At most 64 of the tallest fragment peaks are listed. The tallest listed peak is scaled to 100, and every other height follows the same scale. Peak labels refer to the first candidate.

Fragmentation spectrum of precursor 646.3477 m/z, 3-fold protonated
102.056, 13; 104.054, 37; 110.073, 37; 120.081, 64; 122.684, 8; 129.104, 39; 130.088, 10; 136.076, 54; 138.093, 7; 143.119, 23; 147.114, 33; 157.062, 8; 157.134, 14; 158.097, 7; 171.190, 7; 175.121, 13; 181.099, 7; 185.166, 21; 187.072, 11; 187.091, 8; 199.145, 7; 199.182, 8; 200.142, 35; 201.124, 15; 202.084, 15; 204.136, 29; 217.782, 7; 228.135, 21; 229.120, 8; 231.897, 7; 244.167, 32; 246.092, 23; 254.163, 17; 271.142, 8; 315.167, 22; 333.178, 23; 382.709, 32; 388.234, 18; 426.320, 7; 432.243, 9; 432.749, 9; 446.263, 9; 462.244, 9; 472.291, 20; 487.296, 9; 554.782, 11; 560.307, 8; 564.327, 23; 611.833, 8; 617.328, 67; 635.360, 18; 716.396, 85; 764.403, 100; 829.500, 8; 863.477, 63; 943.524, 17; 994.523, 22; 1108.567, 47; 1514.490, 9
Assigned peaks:
147.114,y1 +K
204.136,y2 +G
333.178,y3 +E
446.263,y4 +I
560.307,y5 +N
617.328,y6 +G
716.396,y7 +V
943.524,y9 +NI
254.163,b2 +PR
564.327,b5 +PNV
635.360,b6 +A
764.403,b7 +E
382.709,b7^2
863.477,b8 +V
432.243,b8^2
994.523,b9 +M
1108.567,b10 +N
554.782,b10^2
129.104,y1-H2O
130.088,y1-NH3
315.167,y3-H2O
187.072,int EG
200.142,int NI-CO
201.124,int EV-CO
228.135,int NI
229.120,int EV
246.092,int MN
271.142,int VGN
102.056,imm E
104.054,imm M
432.749,b8^2+i
Candidate sequences: {"PRPNVAEVMNIVGNIEGK": "very high"}
Formula: C83H141N25O26S | Error: +0.6 ppm | Cleavages seen: 14 of 17 | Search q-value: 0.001 | Protein's organism: Bacillus subtilis | Precursor neutral mass: 1936.021 Da

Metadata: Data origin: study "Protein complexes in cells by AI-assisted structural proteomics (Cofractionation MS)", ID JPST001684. The sample was taken from Bacillus subtilis subsp. subtilis str. 168. Recorded for this sample: strain: 168. Cleavage enzyme: trypsin. Data were collected on Q Exactive.